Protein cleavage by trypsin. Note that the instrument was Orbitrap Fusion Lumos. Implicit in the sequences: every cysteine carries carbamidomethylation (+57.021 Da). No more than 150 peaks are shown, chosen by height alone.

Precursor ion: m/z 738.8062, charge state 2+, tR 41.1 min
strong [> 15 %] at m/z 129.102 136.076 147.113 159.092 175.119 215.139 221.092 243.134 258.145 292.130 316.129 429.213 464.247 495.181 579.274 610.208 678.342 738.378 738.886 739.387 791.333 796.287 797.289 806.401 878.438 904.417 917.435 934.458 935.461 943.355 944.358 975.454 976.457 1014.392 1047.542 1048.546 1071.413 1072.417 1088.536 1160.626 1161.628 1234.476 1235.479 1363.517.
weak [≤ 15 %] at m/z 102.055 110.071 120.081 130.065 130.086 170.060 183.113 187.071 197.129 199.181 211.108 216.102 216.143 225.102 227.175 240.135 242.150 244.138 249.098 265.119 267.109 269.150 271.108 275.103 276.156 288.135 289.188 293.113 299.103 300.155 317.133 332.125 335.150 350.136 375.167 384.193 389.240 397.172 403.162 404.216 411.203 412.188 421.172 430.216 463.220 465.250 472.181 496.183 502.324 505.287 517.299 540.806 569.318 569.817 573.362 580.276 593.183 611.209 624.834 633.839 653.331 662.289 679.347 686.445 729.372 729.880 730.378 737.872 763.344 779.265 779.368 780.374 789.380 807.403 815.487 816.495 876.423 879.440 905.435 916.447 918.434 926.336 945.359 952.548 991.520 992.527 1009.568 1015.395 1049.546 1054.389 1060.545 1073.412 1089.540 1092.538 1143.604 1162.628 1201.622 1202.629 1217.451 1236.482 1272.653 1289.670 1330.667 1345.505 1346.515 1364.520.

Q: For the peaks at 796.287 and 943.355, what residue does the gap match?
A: For a gap of 147.068, the match is phenylalanine (F), with residue mass 147.068.

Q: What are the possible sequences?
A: IEYGAFWDCCR, probability 0.99

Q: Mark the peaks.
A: y9 = 1234.476, y5 = 796.287, y8 = 1071.413, y6 = 943.355, b2 = 243.134, a2 = 215.139, y4 = 610.208, y9 iso1 = 1235.479, y3 = 495.181, y8 iso1 = 1072.417, y6 iso1 = 944.358, y7 = 1014.392, imm(Y) = 136.076, YGA internal = 292.130, y5 iso1 = 797.289, YG internal = 221.092, imm(W) = 159.092, y1 = 175.119, y10 = 1363.517, imm(F) = 120.081, y7 iso1 = 1015.395, y9 iso2 = 1236.482, y4 iso1 = 611.209, imm(E) = 102.055, EYG-H2O internal = 332.125, y10 iso1 = 1364.520, EY-CO internal = 265.119, b2 iso1 = 244.138, y3 iso1 = 496.183, EYG internal = 350.136, y6 iso2 = 945.359, EYGA internal = 421.172, y10-H2O = 1345.505, y2 = 335.150, a2 iso1 = 216.143, EY-H2O internal = 275.103, y9-NH3 = 1217.451, y8-NH3 = 1054.389, y5-NH3 = 779.265, y10-H2O iso1 = 1346.515, y6-NH3 = 926.336, y4-NH3 = 593.183, y6^2 = 472.181, b4 = 463.220, y8 iso2 = 1073.412, EY internal = 293.113
Likely co-fragmented peptide: WELLQQVDTSTR [z=2] - b2 = 316.129, b3 = 429.213, y4 = 464.247, y5 = 579.274, y6 = 678.342, y7 = 806.401, y8 = 934.458, y9 = 1047.542, y10 = 1160.626, y11 = 1289.670